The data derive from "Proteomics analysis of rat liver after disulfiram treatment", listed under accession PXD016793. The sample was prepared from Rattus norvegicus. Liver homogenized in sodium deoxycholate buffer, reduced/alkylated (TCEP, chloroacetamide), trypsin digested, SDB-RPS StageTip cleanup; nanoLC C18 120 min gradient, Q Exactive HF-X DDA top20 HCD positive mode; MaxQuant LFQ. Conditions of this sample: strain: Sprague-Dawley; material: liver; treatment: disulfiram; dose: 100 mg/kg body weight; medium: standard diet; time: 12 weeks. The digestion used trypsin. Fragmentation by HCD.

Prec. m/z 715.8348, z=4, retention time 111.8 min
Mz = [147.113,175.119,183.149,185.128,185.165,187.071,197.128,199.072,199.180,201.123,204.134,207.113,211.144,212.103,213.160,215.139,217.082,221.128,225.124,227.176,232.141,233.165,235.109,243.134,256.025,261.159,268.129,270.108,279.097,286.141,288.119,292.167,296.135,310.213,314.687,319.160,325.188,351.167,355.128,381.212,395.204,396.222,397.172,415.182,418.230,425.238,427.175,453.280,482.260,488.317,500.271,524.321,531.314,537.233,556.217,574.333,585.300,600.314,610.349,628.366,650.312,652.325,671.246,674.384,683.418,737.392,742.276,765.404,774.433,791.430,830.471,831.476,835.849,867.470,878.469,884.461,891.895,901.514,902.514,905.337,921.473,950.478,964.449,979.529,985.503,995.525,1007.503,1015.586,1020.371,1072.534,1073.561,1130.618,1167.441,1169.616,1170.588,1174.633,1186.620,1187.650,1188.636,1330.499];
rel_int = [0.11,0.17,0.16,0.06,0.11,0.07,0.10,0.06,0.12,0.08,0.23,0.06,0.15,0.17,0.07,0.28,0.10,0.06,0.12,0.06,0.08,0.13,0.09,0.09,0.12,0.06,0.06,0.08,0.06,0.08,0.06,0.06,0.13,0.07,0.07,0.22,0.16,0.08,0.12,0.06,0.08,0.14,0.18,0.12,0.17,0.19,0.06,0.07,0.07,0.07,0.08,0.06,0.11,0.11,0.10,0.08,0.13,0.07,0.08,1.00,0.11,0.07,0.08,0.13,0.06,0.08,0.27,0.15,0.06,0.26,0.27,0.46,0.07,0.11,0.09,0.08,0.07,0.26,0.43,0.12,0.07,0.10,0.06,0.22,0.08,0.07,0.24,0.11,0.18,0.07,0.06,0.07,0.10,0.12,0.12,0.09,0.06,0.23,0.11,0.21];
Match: GTHMEN[Deamidated]AYDFYKPNLASEYPLVDGK (almost certain, 99%)
Chemical formula: C129H186N30O42S
Intensity explained: 36%
Cleavages seen: 18 of 24
Neutral mass: 2859.310 Da
Peak labels:
m/z 147.113: y(1)
m/z 204.134: y(2)
m/z 270.108: int ASE-H2O
m/z 288.119: int ASE
m/z 296.135: b(3)
m/z 310.213: int PLV
m/z 314.687: y(6)²⁺
m/z 319.160: y(3)
m/z 325.188: int PNL
m/z 396.222: y(7)²⁺
m/z 418.230: y(4)
m/z 425.238: int PLVD
m/z 427.175: b(4)
m/z 453.280: int KPNL
m/z 482.260: int PLVDG
m/z 531.314: y(5)
m/z 556.217: b(5)
m/z 610.349: y(6)-H2O
m/z 628.366: y(6)
m/z 671.246: b(6)
m/z 742.276: b(7)
m/z 791.430: y(7)
m/z 891.895: b(15)²⁺
m/z 905.337: b(8)
m/z 1007.503: y(9)
m/z 1020.371: b(9)
m/z 1167.441: b(10)
m/z 1330.499: b(11)